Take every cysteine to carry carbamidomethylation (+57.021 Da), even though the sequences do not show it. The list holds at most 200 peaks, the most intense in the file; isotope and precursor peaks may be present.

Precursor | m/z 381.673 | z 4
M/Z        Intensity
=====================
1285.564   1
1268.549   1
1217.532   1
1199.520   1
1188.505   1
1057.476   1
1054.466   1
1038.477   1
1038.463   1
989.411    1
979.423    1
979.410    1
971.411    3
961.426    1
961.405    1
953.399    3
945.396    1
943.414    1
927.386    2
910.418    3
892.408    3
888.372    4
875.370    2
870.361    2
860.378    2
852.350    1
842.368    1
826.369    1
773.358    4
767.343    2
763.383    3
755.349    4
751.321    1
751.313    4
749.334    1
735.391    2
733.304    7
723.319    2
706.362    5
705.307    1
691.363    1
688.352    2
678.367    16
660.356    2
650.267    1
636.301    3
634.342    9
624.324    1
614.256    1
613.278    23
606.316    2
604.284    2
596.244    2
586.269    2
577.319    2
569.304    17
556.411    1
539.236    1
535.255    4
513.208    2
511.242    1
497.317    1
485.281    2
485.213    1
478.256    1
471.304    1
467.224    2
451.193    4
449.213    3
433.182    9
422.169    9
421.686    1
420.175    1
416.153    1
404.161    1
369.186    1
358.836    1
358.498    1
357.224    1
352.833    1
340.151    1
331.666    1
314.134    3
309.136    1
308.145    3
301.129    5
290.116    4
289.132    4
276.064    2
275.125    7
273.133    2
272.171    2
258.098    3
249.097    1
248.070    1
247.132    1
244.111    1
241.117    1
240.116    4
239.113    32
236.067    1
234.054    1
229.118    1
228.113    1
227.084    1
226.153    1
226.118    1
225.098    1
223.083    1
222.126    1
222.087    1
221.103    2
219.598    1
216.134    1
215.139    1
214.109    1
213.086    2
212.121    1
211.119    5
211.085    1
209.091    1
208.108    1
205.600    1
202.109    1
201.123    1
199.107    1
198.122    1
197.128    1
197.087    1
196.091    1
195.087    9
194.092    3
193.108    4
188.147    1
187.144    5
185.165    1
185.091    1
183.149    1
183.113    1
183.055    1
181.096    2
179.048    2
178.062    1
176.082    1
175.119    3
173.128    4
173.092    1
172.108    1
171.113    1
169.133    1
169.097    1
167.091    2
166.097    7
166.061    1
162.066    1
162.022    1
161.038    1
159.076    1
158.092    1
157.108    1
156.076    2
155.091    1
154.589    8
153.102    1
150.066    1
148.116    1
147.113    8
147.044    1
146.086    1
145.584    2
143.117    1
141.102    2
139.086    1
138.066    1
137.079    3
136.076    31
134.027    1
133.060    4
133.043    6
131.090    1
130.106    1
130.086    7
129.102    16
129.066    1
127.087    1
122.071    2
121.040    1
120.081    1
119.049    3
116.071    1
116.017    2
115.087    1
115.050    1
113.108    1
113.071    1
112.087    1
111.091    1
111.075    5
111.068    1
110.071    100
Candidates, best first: {"HTPDYHHTLDCK": "99%"}
PTMs: only the fixed ones | Explained intensity: 60% | Backbone bonds with an ion: 10 of 11 | Neutral mass: 1522.663 Da | Order taken from the database: H1-T2
Assigned peaks:
imm(H): 110.071
b2: 239.113
imm(Y): 136.076
y1-H2O: 129.102
y3: 422.169
b4-H2O: 433.182
y1: 147.113
HH internal: 275.125
y1-NH3: 130.086
b6-H2O: 733.304
imm(C(cam)): 133.043
a2: 211.119
YH internal: 301.129
TL-CO internal: 187.144
imm(H) M+1: 111.075
y4: 535.255
y6: 773.358
b4: 451.193
b6: 751.313
y2-NH3: 290.116
y6-H2O: 755.349
y2-H2O: 289.132
b2 M+1: 240.116
b7: 888.372
y7-H2O: 892.408
y5: 636.301
y7: 910.418
TPD internal: 314.134
b8-H2O: 971.411
imm(Y) M+1: 137.079
HTLD internal: 467.224
b2-H2O: 221.103
DC internal: 276.064
PD internal: 213.086
a6: 723.319
b7-H2O: 870.361
YH-CO internal: 273.133
b5-H2O: 596.244
PDYH internal: 513.208
a7: 860.378
TP-H2O internal: 181.096
b8: 989.411
TP internal: 199.107
LD-CO internal: 201.123
HH-CO internal: 247.132
b5: 614.256
YHHT internal: 539.236
y3-H2O: 404.161
y1-H2O M+1: 130.106
PDYHH internal: 650.267
DC-CO internal: 248.070
y8³⁺: 358.498
DYH internal: 416.153
a8: 961.426
TL internal: 215.139
b10-H2O: 1199.520
y8³⁺ M+1: 358.836
TL-H2O internal: 197.128
TP-CO internal: 171.113
y1 M+1: 148.116
LD internal: 229.118
TL-CO internal M+1: 188.147
PD-CO internal: 185.091
a2 M+1: 212.121
y10: 1285.564
b2 M+2: 241.117
y1-NH3 M+1: 131.090
b10: 1217.532
y9: 1188.505

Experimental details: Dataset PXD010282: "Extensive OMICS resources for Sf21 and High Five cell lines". Organisms in this study: Spodoptera frugiperda and Trichoplusia ni. The sample: strain: Sf21; material: cells; extract: tryptic peptides, high pH reversed-phase prefractionated; method: MaxQuant Andromeda peak list, HCD FTMS. Enzyme: trypsin. Peaks come from MaxQuant's processed lists, in which most multiply charged fragments are given as 1+.